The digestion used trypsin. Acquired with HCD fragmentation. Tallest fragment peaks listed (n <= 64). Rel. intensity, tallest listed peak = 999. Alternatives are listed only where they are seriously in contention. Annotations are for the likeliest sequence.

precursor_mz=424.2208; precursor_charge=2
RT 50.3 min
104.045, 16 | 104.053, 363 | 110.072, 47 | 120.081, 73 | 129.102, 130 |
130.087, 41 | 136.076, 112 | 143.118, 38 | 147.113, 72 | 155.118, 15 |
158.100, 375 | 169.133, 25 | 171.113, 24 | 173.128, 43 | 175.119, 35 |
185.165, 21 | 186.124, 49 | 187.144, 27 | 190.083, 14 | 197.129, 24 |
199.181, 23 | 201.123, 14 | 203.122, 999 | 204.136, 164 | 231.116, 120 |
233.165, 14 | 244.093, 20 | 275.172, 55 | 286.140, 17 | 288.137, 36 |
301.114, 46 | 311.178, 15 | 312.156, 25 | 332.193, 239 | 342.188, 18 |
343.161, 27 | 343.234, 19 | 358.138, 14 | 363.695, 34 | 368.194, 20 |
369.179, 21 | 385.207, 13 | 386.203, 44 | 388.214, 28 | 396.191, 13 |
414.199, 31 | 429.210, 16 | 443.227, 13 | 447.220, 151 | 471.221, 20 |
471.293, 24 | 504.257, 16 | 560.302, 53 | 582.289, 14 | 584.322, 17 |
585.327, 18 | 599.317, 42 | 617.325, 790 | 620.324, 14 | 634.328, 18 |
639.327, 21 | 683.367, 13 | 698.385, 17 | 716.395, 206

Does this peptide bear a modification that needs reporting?
Modifications to report: none.

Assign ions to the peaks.
147.113 is y_1, 204.136 is y_2, 275.172 is y_3, 332.193 is y_4, 447.220 is y_5, 560.302 is y_6, 617.325 is y_7, 716.395 is y_8, 231.116 is b_2, 288.137 is b_3, 129.102 is y_1-H2O, 130.087 is y_1-NH3, 186.124 is y_2-H2O, 429.210 is y_5-H2O, 599.317 is y_7-H2O, 698.385 is y_8-H2O, 203.122 is a_2, 143.118 is int GL-CO, 171.113 is int GL, 244.093 is int DGA, 286.140 is int GLD, 301.114 is int DGAG, 343.161 is int GLDG, 385.207 is int VGLD, 104.053 is immonium M

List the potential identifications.
MVGLDGAGK
Confidence: confident, 99%